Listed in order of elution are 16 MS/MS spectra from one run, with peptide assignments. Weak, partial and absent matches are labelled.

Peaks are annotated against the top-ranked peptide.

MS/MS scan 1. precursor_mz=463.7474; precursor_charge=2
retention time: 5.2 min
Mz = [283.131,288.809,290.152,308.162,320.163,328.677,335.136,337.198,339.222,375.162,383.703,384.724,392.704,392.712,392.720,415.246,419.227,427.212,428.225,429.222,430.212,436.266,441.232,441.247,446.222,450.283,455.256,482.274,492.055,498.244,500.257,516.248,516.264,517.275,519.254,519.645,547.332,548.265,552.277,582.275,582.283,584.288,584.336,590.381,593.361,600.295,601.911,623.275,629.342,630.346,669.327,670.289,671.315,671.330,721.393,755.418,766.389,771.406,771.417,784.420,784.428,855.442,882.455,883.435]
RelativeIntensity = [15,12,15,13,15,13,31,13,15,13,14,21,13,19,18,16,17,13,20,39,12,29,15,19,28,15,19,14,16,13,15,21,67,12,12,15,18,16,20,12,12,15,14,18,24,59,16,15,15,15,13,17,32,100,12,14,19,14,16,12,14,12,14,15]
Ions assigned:
- 600.295: y6
- 671.315: y7 +A
- 784.420: y8 +L
- 392.704: y8^2
- 855.442: y9 +A
- 428.225: y9^2
- 441.247: b6
- 771.406: b9 +SSR
- 582.275: y6-H2O
- 766.389: y8-H2O
- 383.703: y8-H2O^2
- 419.227: y9-H2O^2
Best match: AALAGGSSRH (prob. 85%)

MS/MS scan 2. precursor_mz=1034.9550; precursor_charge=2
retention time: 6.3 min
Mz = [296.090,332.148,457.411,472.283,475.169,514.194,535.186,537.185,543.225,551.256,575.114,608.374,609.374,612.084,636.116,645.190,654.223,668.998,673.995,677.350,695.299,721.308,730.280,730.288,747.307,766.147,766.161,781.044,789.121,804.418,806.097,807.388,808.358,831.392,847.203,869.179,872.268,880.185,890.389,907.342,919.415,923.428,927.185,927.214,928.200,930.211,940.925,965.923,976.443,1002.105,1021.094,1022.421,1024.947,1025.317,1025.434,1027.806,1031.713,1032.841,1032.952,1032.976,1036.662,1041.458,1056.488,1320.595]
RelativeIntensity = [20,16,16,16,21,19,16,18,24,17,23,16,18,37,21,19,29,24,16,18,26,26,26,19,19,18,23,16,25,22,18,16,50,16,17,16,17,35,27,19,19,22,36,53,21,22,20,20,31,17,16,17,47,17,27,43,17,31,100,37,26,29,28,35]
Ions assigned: nothing assigned
Best match: no reliable match

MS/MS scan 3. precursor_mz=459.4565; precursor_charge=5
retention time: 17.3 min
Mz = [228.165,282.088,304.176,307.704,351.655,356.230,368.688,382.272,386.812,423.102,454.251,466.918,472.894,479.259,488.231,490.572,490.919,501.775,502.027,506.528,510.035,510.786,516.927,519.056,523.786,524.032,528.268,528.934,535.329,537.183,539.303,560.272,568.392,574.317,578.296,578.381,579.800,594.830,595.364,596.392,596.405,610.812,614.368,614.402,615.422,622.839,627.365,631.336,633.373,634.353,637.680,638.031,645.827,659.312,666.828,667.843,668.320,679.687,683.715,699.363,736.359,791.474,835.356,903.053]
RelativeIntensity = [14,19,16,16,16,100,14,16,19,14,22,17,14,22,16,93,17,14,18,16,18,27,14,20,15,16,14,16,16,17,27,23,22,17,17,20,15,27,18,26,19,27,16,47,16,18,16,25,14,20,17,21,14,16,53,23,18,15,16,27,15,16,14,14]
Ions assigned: nothing assigned
Best match: no peptide assigned

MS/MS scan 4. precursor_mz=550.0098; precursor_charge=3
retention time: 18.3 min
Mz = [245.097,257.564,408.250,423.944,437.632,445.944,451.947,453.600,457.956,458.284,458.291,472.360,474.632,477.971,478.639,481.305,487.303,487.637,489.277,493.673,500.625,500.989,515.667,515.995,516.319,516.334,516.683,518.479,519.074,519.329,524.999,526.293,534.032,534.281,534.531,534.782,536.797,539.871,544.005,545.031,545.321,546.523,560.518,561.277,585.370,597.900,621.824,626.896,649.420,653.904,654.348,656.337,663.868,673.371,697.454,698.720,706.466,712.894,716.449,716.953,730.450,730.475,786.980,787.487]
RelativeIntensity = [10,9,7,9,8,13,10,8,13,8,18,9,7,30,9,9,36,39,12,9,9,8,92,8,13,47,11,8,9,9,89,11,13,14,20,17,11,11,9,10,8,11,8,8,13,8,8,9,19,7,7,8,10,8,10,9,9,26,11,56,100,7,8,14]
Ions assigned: nothing assigned
Best match: unidentified

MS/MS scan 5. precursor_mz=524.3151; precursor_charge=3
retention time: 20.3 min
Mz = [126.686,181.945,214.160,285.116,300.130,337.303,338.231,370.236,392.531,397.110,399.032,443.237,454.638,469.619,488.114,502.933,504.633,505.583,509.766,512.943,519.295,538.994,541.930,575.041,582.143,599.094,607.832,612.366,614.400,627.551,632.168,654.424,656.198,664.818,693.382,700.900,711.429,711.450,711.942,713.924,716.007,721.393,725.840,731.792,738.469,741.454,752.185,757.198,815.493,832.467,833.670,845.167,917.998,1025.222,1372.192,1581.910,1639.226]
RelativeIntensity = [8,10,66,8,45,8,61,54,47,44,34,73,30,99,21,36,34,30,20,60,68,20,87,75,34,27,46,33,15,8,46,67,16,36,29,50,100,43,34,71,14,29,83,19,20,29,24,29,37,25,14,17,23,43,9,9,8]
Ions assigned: nothing assigned
Best match: no peptide assigned

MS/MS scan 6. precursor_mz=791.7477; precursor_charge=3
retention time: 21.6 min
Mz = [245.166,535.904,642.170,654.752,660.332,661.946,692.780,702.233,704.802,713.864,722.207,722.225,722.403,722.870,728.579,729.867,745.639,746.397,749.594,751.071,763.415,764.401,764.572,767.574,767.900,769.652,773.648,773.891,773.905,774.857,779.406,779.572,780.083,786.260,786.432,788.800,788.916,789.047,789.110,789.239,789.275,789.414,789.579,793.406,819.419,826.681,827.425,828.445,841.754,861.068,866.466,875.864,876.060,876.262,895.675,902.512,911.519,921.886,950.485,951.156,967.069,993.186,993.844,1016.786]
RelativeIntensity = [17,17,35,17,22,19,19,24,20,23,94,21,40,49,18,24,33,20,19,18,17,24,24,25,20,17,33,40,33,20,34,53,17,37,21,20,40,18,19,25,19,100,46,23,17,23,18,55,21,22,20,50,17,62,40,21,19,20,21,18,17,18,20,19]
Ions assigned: nothing assigned
Best match: unidentified

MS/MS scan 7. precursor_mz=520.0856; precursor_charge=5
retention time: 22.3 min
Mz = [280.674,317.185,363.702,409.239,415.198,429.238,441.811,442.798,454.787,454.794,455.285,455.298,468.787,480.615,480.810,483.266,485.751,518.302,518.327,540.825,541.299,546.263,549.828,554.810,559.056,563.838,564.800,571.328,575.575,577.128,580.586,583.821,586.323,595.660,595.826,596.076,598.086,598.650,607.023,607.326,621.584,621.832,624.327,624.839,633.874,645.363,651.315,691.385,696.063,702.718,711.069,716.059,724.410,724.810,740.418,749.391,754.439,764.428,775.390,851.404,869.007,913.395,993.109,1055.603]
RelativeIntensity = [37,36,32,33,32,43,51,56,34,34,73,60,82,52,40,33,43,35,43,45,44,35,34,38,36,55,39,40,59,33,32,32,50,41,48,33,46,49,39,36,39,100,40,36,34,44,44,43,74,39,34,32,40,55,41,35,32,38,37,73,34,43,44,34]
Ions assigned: nothing assigned
Best match: unidentified

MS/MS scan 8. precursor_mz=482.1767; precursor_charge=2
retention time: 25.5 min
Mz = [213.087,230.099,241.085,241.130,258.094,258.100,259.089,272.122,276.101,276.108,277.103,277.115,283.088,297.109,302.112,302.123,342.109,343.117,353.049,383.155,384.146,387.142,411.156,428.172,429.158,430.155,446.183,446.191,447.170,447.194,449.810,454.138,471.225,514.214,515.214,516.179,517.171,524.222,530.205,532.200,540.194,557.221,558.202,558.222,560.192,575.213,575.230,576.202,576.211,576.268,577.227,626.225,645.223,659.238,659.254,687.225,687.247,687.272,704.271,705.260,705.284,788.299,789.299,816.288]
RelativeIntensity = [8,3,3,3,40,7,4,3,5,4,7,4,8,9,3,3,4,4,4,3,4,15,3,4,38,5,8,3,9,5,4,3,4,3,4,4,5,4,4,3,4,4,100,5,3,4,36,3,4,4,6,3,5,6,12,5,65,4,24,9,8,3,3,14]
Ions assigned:
- 277.103: y2 +EE
- 213.087: b2 +PD
- 429.158: b4 +SE
- 558.202: b5 +E
- 687.247: b6 +E
- 816.288: b7 +E
- 259.089: y2-H2O
- 517.171: y4-H2O
- 411.156: b4-H2O
- 540.194: b5-H2O
- 272.122: a3
- 530.205: a5
- 659.254: a6
- 788.299: a7
- 789.299: a7 M+1
Best match: PDSEEEEE (prob. 75%); or PSDEEEEE (prob. 5%)
Another sequence also explains some of the peaks.

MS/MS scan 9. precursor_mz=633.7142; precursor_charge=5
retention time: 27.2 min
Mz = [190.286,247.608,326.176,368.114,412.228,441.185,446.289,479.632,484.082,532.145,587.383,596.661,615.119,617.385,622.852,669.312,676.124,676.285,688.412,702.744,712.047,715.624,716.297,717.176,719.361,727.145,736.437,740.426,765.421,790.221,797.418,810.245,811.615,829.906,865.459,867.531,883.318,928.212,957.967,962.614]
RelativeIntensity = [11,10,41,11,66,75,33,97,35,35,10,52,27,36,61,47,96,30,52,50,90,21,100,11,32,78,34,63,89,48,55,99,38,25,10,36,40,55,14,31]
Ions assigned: nothing assigned
Best match: no reliable match

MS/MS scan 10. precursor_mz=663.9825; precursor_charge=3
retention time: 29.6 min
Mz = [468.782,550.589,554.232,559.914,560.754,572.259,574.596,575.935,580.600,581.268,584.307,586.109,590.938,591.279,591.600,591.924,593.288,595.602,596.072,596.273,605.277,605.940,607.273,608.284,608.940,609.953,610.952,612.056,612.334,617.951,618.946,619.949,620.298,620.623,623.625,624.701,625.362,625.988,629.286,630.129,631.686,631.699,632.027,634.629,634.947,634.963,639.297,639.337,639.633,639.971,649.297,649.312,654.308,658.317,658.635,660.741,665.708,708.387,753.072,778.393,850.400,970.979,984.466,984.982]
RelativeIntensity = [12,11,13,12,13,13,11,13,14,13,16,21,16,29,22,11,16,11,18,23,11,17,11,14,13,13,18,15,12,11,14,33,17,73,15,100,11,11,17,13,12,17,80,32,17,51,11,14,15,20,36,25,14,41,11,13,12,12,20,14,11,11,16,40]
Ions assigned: nothing assigned
Best match: unidentified

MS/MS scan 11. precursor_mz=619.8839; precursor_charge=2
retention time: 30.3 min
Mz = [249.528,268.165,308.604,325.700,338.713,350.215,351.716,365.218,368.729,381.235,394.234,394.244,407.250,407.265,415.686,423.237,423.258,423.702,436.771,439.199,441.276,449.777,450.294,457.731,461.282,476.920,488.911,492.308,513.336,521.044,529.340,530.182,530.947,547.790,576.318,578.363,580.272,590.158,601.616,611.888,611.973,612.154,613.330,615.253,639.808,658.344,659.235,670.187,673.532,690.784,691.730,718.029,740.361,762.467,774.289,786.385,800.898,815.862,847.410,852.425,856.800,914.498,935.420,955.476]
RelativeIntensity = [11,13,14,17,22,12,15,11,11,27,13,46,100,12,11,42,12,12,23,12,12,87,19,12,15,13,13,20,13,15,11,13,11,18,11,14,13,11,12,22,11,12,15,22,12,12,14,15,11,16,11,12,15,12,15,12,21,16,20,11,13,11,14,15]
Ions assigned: nothing assigned
Best match: no confident match

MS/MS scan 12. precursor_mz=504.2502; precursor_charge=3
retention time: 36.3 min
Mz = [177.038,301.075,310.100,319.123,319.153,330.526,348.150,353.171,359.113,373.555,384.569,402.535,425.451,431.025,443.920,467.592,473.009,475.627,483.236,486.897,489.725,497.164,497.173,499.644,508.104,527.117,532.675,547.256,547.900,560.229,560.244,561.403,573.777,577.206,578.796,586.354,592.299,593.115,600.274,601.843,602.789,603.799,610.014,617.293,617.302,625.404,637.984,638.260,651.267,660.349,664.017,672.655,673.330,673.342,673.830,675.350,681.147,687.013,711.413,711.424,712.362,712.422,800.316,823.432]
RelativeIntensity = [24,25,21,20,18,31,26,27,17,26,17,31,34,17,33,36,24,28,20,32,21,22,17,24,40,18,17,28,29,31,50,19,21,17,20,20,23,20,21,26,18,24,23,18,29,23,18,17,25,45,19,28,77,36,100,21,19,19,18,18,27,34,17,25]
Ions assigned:
- 711.424: y5
- 712.362: y10^2
- 800.316: b6
- 560.244: b8^2 +YR
- 673.330: b10^2 +IL
- 673.830: b10^2 M+1
Best match: SYRDDYYRILF (prob. 70%)

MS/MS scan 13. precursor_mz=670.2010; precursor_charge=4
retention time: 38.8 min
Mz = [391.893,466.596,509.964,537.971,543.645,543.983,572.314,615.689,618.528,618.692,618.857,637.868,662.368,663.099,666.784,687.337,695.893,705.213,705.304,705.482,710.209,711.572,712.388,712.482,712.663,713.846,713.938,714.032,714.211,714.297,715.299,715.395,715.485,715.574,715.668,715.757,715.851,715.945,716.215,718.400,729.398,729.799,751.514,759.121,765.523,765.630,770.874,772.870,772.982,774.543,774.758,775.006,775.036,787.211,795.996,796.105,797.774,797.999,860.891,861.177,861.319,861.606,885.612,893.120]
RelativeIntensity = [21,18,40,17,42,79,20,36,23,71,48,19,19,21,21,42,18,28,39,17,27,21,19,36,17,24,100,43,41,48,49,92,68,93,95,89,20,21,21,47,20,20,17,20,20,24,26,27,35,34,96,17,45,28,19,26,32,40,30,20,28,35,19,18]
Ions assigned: nothing assigned
Best match: unassigned

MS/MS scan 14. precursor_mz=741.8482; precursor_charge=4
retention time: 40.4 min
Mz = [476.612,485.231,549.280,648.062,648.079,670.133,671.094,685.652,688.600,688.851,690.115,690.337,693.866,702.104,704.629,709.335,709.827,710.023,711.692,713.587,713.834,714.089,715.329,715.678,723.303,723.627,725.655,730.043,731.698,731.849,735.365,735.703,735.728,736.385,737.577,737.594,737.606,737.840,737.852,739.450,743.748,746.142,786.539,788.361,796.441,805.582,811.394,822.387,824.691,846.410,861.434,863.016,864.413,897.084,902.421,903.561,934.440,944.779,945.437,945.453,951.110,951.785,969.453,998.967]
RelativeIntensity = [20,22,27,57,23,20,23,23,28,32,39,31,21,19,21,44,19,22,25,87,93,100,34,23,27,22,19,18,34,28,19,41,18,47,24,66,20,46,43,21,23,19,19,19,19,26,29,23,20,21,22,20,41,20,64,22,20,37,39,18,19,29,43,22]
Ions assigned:
- 822.387: y7
- 969.453: y8 +F
- 485.231: y8^2
- 549.280: y9^2 +K
- 648.062: y21^4
- 951.110: y23^3 +FD
- 713.587: y23^4
- 788.361: b13^2
- 944.779: b23^3
- 737.594: prec-NH3^4
- 713.834: y23^4 M+1
- 714.089: y23^4 M+2
- 737.840: prec-NH3^4 M+1
- 737.852: prec-NH3^4 M+1
Best match: (+42.01)-AFDGTWKVDRNENYEKFMEKMGIN (prob. 85%)

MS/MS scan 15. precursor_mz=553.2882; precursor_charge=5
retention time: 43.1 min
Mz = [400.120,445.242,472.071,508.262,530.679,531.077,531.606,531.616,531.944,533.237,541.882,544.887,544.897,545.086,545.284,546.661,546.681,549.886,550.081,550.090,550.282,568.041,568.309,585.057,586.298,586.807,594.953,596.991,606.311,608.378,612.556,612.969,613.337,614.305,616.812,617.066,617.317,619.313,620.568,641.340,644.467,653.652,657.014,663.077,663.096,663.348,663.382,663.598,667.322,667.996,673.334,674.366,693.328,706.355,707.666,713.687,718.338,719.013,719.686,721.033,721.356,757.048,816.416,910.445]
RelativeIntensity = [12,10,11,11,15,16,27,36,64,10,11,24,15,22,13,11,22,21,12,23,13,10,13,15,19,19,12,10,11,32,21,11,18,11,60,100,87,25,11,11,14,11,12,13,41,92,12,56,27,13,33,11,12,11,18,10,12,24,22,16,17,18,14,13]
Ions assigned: nothing assigned
Best match: no reliable match

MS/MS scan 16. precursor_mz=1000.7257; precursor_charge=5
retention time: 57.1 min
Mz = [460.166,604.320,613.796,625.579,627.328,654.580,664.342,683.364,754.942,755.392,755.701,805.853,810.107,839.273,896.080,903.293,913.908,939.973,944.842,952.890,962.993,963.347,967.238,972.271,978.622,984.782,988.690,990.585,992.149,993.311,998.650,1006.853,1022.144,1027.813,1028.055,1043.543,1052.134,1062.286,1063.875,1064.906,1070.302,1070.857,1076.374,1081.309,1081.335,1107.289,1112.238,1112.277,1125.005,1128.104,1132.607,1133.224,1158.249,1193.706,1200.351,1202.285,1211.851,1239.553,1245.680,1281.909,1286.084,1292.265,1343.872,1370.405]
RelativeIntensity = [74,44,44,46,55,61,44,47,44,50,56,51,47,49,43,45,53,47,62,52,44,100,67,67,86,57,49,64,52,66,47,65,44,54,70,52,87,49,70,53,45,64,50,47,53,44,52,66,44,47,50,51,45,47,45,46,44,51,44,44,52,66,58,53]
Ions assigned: nothing assigned
Best match: no reliable match

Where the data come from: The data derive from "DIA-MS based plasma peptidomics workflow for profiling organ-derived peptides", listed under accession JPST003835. In terms of species, the sample is from Mus musculus. Sample details: material: liver; extract: endogenous peptide extract. Which protease was used? None; the peptides were measured undigested. Mass spectrometer: timsTOF HT.